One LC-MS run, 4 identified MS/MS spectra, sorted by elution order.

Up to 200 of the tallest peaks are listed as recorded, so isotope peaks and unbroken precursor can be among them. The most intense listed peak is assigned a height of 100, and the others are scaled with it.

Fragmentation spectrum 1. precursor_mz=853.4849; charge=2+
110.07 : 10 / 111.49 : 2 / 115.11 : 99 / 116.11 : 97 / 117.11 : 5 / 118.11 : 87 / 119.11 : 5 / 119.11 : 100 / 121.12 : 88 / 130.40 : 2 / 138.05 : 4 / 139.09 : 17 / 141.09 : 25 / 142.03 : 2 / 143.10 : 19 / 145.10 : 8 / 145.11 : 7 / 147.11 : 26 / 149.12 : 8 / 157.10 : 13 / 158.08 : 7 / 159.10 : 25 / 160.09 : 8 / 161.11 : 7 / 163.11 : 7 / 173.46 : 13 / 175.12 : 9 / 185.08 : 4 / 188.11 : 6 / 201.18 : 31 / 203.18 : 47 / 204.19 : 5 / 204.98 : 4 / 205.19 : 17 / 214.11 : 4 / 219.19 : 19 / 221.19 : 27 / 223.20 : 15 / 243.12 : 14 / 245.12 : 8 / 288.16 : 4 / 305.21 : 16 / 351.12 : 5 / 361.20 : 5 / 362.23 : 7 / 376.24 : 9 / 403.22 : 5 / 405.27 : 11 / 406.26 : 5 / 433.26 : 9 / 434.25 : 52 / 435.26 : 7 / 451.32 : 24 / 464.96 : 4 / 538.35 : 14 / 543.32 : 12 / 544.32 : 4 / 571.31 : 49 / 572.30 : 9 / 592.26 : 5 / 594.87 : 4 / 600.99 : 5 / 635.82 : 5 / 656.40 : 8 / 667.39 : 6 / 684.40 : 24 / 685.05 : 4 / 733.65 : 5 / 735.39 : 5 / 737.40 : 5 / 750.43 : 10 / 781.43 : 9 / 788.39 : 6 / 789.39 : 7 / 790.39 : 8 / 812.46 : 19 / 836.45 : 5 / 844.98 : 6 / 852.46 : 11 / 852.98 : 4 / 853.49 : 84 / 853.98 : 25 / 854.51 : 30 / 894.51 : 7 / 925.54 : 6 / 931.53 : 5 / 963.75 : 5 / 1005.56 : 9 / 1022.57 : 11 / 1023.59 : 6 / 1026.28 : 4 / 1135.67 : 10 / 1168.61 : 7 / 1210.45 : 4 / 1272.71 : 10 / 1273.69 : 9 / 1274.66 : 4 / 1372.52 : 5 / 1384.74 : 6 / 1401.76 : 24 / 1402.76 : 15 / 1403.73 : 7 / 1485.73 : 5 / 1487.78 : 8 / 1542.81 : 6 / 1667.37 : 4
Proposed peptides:
  (itraq8)-EHIQLNESK(itraq8)	99%
Mods: an iTRAQ 8-plex tag on the N-terminus and an iTRAQ 8-plex tag on K9; Molecular formula: C60[13C]14H124N20[15N]2O23; Measured neutral mass: 1704.955 Da
Assignments:
451.32	y1+ +K(itraq8)
538.35	y2+ +S
667.39	y3+ +E
781.43	y4+ +N
894.51	y5+ +L
1022.57	y6+ +Q
1135.67	y7+ +I
1272.71	y8+ +H
434.25	b1+ +(itraq8)-E
571.31	b2+ +H
684.40	b3+ +I
812.46	b4+ +Q
925.54	b5+ +L
1168.61	b7+ +NE
1005.56	y6-NH3+
406.26	a1+
543.32	a2+
656.40	a3+
844.98	parent-NH3++
110.07	immonium H
115.11	reporter
116.11	reporter
117.11	reporter
118.11	reporter
119.11	reporter
119.11	reporter
121.12	reporter
435.26	b1+ iso1
544.32	a2+ iso1

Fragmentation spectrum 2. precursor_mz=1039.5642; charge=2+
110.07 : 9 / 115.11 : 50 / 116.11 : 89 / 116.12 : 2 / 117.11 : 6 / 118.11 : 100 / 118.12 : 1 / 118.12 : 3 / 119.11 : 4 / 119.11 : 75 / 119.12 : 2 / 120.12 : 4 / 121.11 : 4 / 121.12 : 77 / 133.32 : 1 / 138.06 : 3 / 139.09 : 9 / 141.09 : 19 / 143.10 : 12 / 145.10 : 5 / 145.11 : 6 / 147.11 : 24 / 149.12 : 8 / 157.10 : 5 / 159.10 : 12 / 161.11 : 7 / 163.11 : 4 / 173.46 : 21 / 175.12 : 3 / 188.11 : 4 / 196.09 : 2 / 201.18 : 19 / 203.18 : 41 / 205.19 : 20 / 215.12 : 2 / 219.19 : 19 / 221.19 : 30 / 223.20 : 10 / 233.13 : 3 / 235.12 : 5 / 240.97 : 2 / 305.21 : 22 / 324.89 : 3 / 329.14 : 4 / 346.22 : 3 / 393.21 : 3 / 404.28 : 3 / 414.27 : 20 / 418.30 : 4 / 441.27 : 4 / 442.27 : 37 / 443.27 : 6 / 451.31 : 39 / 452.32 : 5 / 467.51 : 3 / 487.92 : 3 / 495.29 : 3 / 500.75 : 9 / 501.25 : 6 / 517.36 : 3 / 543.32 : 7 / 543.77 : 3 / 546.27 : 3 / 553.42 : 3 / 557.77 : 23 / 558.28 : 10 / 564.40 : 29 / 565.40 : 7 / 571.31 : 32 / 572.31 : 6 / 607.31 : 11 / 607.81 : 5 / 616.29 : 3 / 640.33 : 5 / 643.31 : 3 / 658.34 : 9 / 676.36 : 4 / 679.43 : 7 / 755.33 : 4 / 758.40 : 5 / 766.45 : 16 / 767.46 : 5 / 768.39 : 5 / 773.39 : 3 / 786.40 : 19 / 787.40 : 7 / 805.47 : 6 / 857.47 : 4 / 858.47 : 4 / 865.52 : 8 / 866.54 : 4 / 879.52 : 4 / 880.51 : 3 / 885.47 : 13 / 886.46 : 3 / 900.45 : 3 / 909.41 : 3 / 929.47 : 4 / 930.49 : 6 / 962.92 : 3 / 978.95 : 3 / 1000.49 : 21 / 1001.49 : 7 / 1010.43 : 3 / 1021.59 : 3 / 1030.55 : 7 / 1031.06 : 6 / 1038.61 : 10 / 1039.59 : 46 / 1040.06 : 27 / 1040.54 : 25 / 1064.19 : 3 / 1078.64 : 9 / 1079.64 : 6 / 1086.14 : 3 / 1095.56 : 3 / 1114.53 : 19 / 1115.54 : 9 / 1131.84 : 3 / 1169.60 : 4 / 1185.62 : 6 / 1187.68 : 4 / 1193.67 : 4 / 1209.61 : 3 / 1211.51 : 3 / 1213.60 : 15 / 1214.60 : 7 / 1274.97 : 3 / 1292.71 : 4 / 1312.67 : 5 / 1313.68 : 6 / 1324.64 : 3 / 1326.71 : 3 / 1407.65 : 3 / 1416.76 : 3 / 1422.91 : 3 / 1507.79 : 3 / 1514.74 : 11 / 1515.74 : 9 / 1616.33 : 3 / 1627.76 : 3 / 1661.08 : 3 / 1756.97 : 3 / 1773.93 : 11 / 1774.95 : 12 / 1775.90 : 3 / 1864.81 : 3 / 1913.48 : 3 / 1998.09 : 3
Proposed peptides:
  (itraq8)-HESQVDNVVSDLK(itraq8)	99%
Mods: an iTRAQ 8-plex tag on the N-terminus and an iTRAQ 8-plex tag on K13; Molecular formula: C75[13C]14H148N24[15N]2O30; Measured neutral mass: 2077.114 Da
Assignments:
451.31	y1+ +K(itraq8)
564.40	y2+ +L
679.43	y3+ +D
766.45	y4+ +S
865.52	y5+ +V
1078.64	y7+ +NV
1193.67	y8+ +D
1292.71	y9+ +V
1507.79	y11+ +SQ
442.27	b1+ +(itraq8)-H
571.31	b2+ +E
658.34	b3+ +S
786.40	b4+ +Q
885.47	b5+ +V
1000.49	b6+ +D
500.75	b6++
1114.53	b7+ +N
557.77	b7++
1213.60	b8+ +V
607.31	b8++
1312.67	b9+ +V
1514.74	b11+ +SD
640.33	b3-H2O+
768.39	b4-H2O+
414.27	a1+
543.32	a2+
857.47	a5+
1030.55	parent-H2O++
329.14	VDN internal
110.07	immonium H
305.21	whole tag
115.11	reporter
116.11	reporter
116.12	reporter
117.11	reporter
118.11	reporter
118.12	reporter
118.12	reporter
119.11	reporter
119.11	reporter
120.12	reporter
121.11	reporter
121.12	reporter
443.27	b1+ iso1
452.32	y1+ iso1
501.25	b6++ iso1
558.28	b7++ iso1
565.40	y2+ iso1
572.31	b2+ iso1
607.81	b8++ iso1
767.46	y4+ iso1
787.40	b4+ iso1
858.47	a5+ iso1
1001.49	b6+ iso1
1031.06	parent-H2O++ iso1
1079.64	y7+ iso1
1115.54	b7+ iso1
1214.60	b8+ iso1
1313.68	b9+ iso1
1515.74	b11+ iso1

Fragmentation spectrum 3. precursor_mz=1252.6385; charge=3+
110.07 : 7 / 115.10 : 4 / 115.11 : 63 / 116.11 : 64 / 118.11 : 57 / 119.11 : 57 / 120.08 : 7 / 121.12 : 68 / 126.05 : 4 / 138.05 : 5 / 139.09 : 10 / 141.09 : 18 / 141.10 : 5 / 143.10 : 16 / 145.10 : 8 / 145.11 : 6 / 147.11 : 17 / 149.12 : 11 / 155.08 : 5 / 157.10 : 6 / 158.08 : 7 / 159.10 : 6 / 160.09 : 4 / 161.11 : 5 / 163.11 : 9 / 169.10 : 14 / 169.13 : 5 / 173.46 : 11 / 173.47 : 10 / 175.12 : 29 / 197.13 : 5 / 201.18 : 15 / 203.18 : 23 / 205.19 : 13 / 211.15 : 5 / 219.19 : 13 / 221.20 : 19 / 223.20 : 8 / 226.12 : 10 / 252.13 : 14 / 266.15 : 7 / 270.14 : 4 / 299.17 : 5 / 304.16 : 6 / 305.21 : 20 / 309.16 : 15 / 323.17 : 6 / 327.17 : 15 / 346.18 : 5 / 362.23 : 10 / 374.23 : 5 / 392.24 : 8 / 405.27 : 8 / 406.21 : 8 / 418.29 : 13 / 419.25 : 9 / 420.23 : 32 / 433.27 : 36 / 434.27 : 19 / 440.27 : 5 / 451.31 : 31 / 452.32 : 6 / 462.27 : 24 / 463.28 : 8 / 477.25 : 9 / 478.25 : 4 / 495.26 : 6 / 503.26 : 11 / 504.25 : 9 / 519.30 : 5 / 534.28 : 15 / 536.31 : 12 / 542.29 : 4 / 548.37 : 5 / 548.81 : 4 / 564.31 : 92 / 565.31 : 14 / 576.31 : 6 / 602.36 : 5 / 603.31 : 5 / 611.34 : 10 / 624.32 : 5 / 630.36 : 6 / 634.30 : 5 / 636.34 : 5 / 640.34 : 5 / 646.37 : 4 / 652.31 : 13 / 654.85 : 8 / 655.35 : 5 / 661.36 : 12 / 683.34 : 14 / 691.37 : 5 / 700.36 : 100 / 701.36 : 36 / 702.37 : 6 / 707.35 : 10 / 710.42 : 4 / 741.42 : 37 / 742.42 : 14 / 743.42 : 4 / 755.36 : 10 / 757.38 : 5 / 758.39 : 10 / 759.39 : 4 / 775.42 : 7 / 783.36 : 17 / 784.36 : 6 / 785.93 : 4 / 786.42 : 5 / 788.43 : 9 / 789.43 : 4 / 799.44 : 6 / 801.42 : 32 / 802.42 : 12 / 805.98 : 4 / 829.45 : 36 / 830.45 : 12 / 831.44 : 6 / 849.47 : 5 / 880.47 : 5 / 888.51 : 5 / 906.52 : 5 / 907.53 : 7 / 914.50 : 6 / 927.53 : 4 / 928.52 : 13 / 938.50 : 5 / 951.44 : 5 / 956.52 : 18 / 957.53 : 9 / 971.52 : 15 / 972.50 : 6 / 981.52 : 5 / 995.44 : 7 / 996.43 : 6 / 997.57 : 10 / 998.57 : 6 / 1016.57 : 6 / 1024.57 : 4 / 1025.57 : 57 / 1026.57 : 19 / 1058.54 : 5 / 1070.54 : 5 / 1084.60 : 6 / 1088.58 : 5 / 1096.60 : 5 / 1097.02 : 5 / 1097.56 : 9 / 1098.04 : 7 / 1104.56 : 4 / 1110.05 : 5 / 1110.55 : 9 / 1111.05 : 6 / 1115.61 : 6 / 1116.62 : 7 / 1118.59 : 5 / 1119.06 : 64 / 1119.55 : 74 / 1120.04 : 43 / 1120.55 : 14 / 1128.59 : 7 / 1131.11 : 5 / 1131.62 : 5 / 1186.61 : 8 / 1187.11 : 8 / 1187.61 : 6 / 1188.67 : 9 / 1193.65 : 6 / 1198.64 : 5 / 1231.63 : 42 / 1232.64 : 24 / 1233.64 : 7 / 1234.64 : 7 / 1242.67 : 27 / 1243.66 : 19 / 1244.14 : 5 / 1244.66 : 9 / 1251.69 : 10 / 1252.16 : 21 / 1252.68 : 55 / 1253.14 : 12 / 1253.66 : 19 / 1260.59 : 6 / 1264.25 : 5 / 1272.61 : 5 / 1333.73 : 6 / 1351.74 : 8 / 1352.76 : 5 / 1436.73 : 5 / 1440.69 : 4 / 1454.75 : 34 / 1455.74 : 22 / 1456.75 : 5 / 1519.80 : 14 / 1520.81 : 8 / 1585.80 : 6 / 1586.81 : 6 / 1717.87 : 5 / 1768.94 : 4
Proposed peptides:
  (itraq8)-GAMPPAPVPAGTPAPPGPATMMPDGTLGLTPPTTER	99%
Mods: an iTRAQ 8-plex tag on the N-terminus; Molecular formula: C158[13C]7H267N42[15N]O50S3; Measured neutral mass: 3754.894 Da
Assignments:
175.12	y1+ +R
304.16	y2+ +E
603.31	y5+ +PTT
700.36	y6+ +P
801.42	y7+ +T
914.50	y8+ +L
971.52	y9+ +G
1084.60	y10+ +L
1242.67	y12+ +GT
1454.75	y14+ +PD
1585.80	y15+ +M
1070.54	y21++
1119.06	y22++ +P
362.23	b1+ +(itraq8)-G
433.27	b2+ +A
564.31	b3+ +M
661.36	b4+ +P
829.45	b6+ +PA
1025.57	b8+ +PV
1193.65	b10+ +PA
1351.74	b12+ +GT
1519.80	b14+ +PA
683.34	y6-NH3+
477.25	y9-H2O++
534.28	y10-NH3++
1436.73	y14-H2O+
1110.05	y22-H2O++
1110.55	y22-NH3++
1333.73	b12-H2O+
405.27	a2+
536.31	a3+
141.10	PA-CO internal
155.08	PG internal
169.10	PA internal
169.13	PV-CO internal
197.13	PV internal
226.12	PAG internal
252.13	PPG internal
266.15	PPA internal
270.14	TPA internal
323.17	APPG internal
327.17	PAGT internal
462.27	PPAPV internal
115.11	reporter
116.11	reporter
118.11	reporter
119.11	reporter
121.12	reporter
434.27	b2+ iso1
463.28	PPAPV internal iso1
565.31	b3+ iso1
701.36	y6+ iso1
702.37	y6+ iso2
802.42	y7+ iso1
830.45	b6+ iso1
1026.57	b8+ iso1
1111.05	y22-NH3++ iso1
1119.55	y22++ iso1
1120.04	y22++ iso2
1120.55	y22++ iso3
1455.74	y14+ iso1
1456.75	y14+ iso2
1520.81	b14+ iso1
1586.81	y15+ iso1

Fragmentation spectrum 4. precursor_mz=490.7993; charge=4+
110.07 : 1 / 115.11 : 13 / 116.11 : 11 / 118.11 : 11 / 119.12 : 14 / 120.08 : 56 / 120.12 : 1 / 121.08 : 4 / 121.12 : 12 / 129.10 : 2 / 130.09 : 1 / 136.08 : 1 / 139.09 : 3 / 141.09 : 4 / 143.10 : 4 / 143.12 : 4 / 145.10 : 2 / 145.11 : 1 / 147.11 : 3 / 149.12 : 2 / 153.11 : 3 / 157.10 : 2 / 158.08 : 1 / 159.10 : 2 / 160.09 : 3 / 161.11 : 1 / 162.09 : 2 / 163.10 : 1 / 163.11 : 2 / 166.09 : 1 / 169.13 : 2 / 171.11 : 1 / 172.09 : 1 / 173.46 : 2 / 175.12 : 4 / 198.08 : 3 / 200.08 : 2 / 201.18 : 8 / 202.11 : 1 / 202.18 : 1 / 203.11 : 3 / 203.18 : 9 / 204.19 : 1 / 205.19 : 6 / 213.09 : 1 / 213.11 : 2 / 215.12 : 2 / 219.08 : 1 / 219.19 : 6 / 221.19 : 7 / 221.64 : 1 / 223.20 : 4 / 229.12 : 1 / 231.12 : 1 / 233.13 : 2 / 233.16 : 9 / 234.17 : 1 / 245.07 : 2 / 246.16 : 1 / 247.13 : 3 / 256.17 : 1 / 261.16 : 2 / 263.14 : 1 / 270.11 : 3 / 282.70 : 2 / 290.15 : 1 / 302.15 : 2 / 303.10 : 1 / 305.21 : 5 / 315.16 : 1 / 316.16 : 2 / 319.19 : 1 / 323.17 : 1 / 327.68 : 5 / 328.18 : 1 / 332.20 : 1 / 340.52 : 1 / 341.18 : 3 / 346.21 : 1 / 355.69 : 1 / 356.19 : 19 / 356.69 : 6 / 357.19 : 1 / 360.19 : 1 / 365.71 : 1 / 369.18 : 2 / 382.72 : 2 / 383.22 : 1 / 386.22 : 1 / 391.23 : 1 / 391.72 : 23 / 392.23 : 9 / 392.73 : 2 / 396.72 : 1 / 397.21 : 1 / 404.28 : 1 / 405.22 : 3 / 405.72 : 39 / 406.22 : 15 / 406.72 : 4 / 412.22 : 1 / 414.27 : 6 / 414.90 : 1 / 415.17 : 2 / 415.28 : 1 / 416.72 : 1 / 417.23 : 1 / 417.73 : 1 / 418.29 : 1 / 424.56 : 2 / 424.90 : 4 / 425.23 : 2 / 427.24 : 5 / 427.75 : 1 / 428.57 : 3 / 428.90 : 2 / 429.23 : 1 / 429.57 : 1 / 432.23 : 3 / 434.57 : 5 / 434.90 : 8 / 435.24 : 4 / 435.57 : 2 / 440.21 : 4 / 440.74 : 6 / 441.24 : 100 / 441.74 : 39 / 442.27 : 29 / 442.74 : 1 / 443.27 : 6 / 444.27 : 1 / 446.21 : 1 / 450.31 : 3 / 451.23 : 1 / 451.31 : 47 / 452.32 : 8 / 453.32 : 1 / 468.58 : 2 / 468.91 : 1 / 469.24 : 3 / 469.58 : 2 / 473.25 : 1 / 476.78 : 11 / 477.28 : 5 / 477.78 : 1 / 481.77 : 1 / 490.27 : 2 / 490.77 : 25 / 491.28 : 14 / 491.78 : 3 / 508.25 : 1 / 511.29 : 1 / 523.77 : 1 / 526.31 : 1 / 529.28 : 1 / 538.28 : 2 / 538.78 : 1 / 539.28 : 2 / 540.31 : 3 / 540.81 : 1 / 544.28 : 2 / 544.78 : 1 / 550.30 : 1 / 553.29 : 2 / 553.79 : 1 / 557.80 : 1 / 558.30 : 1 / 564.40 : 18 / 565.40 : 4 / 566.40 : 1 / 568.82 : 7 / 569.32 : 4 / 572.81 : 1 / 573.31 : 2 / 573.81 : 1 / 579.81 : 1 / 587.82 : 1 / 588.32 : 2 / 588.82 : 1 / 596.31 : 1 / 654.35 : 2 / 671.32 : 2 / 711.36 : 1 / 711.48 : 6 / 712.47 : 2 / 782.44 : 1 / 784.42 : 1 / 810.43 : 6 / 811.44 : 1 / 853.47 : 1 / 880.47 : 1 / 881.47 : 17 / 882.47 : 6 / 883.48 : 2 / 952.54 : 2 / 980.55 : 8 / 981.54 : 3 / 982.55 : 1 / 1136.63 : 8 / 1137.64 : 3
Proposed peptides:
  (itraq8)-HPDGVAVVGIFLK(itraq8)	99%
Mods: an iTRAQ 8-plex tag on the N-terminus and an iTRAQ 8-plex tag on K13; Molecular formula: C78[13C]14H150N22[15N]2O22; Measured neutral mass: 1959.168 Da
Assignments:
451.31	y1+ +K(itraq8)
564.40	y2+ +L
282.70	y2++
442.27	b1+ +(itraq8)-H
221.64	b1++
654.35	b3+ +PD
327.68	b3++
711.36	b4+ +G
356.19	b4++
810.43	b5+ +V
405.72	b5++
881.47	b6+ +A
441.24	b6++
980.55	b7+ +V
540.31	b8++ +V
1136.63	b9+ +G
568.82	b9++
261.16	b2-H2O++
396.72	b5-H2O++
432.23	b6-H2O++
481.77	b7-H2O++
414.27	a1+
782.44	a5+
853.47	a6+
952.54	a7+
129.10	GV-CO internal
143.12	VA-CO internal
157.10	GV internal
171.11	VA internal
213.09	PD internal
270.11	PDG internal
440.21	PDGVA internal
110.07	immonium H
115.11	reporter
116.11	reporter
118.11	reporter
119.12	reporter
120.12	reporter
121.12	reporter
328.18	b3++ iso1
356.69	b4++ iso1
357.19	b4++ iso2
406.22	b5++ iso1
406.72	b5++ iso2
415.28	a1+ iso1
441.74	b6++ iso1
443.27	b1+ iso1
444.27	b1+ iso2
452.32	y1+ iso1
453.32	y1+ iso2
540.81	b8++ iso1
565.40	y2+ iso1
566.40	y2+ iso2
569.32	b9++ iso1
882.47	b6+ iso1
883.48	b6+ iso2
981.54	b7+ iso1
982.55	b7+ iso2
1137.64	b9+ iso1

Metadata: The sample was obtained from Sus scrofa domesticus. Experimental condition: run type: fraction series; strain: Duroc x Landrace x Large White crossbred; material: longissimus dorsi skeletal muscle; multiplexed diets: control (1.31% lysine), lysine deficiency (0.83% lysine), lysine rescue, pooled reference; fraction: 8. Protease used: trypsin. For these measurements the instrument was Orbitrap Fusion and fragmentation was done by HCD.